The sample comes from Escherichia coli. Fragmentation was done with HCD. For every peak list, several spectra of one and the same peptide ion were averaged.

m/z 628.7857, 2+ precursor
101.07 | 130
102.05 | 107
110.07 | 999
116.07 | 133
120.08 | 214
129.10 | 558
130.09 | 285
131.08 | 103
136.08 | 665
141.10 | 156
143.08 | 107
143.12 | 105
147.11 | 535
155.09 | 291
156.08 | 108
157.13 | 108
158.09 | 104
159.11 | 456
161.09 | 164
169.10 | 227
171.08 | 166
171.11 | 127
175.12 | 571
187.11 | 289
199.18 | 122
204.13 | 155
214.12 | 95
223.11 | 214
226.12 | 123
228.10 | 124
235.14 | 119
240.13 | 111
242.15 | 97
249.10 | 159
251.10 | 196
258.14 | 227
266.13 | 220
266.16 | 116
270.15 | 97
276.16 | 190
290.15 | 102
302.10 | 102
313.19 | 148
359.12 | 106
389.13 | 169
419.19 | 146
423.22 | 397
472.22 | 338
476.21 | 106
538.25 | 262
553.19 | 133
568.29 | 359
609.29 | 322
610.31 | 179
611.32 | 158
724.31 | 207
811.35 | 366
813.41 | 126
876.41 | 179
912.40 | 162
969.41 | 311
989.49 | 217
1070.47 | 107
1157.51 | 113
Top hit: VSTGTSDADFEK - 99%
Molecular formula: C52H81N13O23
Monoisotopic mass: 1255.5568 Da
Explained intensity: 42%
Backbone bonds with an ion: 11 of 11
Source protein: GMP reductase (guaC, P60560)
Protein's organism: Escherichia coli
Interpreted peaks:
147.11 → y1
276.16 → y2
423.22 → y3
538.25 → y4
609.29 → y5
724.31 → y6
811.35 → y7
912.40 → y8
969.41 → y9
1070.47 → y10
1157.51 → y11
187.11 → b2
129.10 → y1-H2O
130.09 → y1-NH3
258.14 → y2-H2O
476.21 → y9-H2O++
169.10 → b2-H2O
270.15 → b3-H2O
159.11 → a2
302.10 → internal-DAD
389.13 → internal-SDAD
102.05 → E immonium
120.08 → F immonium